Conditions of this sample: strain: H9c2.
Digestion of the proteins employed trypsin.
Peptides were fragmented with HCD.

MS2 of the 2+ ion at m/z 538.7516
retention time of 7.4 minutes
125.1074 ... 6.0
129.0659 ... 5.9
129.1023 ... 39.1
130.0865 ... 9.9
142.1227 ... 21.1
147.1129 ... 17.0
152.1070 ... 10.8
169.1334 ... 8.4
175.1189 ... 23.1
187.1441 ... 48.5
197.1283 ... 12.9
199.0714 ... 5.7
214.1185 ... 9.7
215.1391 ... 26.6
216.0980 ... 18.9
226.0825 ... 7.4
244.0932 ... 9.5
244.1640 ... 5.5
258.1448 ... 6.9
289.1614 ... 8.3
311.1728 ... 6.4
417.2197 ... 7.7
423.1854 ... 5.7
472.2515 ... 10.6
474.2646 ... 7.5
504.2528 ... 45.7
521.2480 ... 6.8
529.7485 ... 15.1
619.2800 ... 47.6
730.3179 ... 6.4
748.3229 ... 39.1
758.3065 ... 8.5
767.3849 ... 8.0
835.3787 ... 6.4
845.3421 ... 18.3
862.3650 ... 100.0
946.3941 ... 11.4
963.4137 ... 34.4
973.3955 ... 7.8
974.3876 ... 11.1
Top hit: LTNEDSQNR
Confidence: almost certain
Error: -0.7 ppm
Bond coverage: 8 of 8
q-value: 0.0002
Measured neutral mass: 1075.489 Da
Order not shown by the fragments: none
Fragment assignments: 175.1189 = y1 | 187.1441 = a2 | 197.1283 = b2-H2O | 215.1391 = b2 | 216.0980 = TN internal | 226.0825 = NE-H2O internal | 244.0932 = NE internal | 289.1614 = y2 | 311.1728 = b3-H2O | 417.2197 = y3 | 504.2528 = y4 | 529.7485 = prec-H2O²⁺ | 619.2800 = y5 | 730.3179 = y6-H2O | 748.3229 = y6 | 845.3421 = y7-NH3 | 862.3650 = y7 | 946.3941 = y8-NH3 | 963.4137 = y8